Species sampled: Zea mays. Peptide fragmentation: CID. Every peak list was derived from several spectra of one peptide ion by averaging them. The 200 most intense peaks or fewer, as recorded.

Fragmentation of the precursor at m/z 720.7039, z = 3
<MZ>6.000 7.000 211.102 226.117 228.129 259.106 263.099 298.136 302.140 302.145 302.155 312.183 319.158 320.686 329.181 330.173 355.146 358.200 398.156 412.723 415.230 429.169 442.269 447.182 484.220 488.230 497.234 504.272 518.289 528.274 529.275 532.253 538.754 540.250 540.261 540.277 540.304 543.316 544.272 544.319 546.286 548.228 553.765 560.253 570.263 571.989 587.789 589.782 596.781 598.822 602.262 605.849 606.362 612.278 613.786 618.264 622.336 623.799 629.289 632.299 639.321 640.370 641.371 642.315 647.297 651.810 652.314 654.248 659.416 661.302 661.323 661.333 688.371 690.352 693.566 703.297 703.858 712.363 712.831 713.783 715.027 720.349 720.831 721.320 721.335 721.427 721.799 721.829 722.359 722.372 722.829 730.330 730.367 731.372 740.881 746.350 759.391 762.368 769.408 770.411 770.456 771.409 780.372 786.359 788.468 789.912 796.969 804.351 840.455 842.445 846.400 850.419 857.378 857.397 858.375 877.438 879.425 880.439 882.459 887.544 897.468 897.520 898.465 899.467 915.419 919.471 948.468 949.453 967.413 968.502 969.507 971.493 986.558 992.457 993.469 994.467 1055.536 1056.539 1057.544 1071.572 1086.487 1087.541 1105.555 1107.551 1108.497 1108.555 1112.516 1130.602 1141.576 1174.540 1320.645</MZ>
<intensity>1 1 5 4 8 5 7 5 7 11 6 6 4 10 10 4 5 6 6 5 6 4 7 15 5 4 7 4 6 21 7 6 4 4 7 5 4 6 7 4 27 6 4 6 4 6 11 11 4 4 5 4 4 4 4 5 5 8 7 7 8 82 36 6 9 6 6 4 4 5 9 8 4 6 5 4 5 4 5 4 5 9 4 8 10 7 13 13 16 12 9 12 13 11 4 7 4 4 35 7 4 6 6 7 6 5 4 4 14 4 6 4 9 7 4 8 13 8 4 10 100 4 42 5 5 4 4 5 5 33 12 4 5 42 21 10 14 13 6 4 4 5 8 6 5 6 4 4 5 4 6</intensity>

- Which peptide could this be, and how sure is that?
  PFLSTPSFDLSAGAEPTLGPR [near certain]

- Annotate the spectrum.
  897.468 y9
640.370 y6
898.465 y9 iso1
992.457 b9
641.371 y6 iso1
769.408 y7
968.502 y10
546.286 b5
993.469 b9 iso1
528.274 y11++
447.182 int. PSFD
840.455 y8
1055.536 y11
730.367 b7
1056.539 y11 iso1
969.507 y10 iso1
731.372 b7 iso1
320.686 y6++
994.467 b9 iso2
329.181 y3
647.297 int. PSFDLS
880.439 y9-NH3
639.321 y19+++
1105.555 b10
877.438 b8
770.411 y7 iso1
263.099 int. FD
442.269 y4
543.316 y5
518.289 a5
642.315 y13++
1057.544 y11 iso2
312.183 y6-NH3++
771.409 y7 iso2
358.200 b3
1320.645 b13
899.467 y9 iso2
298.136 int. AEP
949.453 y19-H2O++
715.027 prec-NH3+++
1087.541 b10-H2O
759.391 y15++
544.319 y5 iso1
712.363 b7-H2O
1174.540 b11-H2O